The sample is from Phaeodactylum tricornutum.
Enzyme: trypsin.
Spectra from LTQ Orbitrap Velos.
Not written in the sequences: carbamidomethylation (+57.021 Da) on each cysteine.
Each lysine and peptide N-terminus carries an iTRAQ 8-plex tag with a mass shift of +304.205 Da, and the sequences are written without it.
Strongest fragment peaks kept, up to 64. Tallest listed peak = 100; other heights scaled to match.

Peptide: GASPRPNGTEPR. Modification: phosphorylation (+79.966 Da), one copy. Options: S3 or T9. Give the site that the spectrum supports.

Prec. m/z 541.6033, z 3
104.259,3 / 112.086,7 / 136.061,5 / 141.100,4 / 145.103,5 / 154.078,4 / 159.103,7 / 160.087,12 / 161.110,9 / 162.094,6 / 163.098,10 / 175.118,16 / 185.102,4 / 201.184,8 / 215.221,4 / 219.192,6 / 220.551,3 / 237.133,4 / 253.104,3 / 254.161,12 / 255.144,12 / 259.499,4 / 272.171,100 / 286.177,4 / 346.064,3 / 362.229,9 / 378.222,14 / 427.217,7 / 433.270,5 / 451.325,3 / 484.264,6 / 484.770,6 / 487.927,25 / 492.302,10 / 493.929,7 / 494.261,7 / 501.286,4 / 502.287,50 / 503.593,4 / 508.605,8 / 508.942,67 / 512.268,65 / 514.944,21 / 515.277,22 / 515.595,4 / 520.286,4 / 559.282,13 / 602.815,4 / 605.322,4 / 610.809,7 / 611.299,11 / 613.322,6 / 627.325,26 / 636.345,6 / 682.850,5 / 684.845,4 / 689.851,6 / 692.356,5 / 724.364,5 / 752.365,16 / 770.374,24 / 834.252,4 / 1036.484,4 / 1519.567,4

S3 is the site: GAS[Phospho]PRPNGTEPR. Supporting ion data: y9++ at 512.268, y5 at 559.282 and y7 at 770.374. Fit: S3, not T9.

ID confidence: firm
Assignments: 272.171 (y2), 508.942 (prec-H3PO4+++), 512.268 (y9++), 502.287 (b3-H3PO4), 627.325 (b10-H3PO4++), 770.374 (y7), 175.118 (y1), 752.365 (y7-H2O), 378.222 (b5-H3PO4++), 559.282 (y5), 255.144 (y2-NH3), 254.161 (y2-H2O), 362.229 (b1), 427.217 (b5++), 112.086 (Imm-R-NH3), 433.270 (b2)